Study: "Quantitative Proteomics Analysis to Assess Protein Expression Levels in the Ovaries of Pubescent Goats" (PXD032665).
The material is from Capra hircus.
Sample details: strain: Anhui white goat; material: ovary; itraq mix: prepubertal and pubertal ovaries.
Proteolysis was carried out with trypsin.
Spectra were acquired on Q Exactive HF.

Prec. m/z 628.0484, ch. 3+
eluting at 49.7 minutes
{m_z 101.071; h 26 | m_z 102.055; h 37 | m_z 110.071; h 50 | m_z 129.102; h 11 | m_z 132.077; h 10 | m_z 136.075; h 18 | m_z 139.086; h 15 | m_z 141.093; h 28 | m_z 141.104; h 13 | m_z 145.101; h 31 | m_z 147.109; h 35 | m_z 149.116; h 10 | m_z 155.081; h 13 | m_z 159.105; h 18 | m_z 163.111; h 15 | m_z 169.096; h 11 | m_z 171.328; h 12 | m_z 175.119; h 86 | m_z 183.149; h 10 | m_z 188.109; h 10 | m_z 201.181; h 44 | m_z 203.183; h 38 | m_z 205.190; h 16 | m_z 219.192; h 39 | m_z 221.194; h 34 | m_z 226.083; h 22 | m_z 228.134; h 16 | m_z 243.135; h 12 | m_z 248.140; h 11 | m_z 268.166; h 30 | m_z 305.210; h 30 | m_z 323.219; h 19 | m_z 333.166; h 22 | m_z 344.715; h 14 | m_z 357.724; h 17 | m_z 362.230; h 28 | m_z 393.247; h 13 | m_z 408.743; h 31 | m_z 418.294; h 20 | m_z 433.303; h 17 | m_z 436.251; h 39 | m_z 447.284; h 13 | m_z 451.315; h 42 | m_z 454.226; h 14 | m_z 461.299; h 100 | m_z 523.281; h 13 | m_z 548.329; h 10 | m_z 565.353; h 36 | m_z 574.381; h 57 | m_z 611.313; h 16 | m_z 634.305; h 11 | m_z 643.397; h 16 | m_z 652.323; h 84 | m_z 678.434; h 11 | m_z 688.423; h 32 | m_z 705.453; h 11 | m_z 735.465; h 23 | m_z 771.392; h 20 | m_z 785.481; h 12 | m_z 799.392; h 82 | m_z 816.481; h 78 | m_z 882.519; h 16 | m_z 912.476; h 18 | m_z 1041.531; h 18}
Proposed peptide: [iTRAQ8plex]-GVINQLAFGINK[iTRAQ8plex]
Confidence in the match: secure
Alternatives: none
Precursor mass error: -3.4 ppm | Bonds covered: 10 of 11 | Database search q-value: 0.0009 | Observed mass: 1881.123 Da | Order not fixed by the main ion series: L6-A7
Interpreted peaks:
m/z 461.299: b(2)+
m/z 816.481: b(5)+
m/z 574.381: b(3)+
m/z 451.315: y(1)+
m/z 565.353: y(2)+
m/z 688.423: b(4)+
m/z 305.210: cleaved tag
m/z 362.230: b(1)+
m/z 101.071: immonium Q
m/z 735.465: y(4)+
m/z 433.303: a(2)+
m/z 882.519: y(5)+
m/z 678.434: y(3)+
m/z 548.329: y(2)-NH3+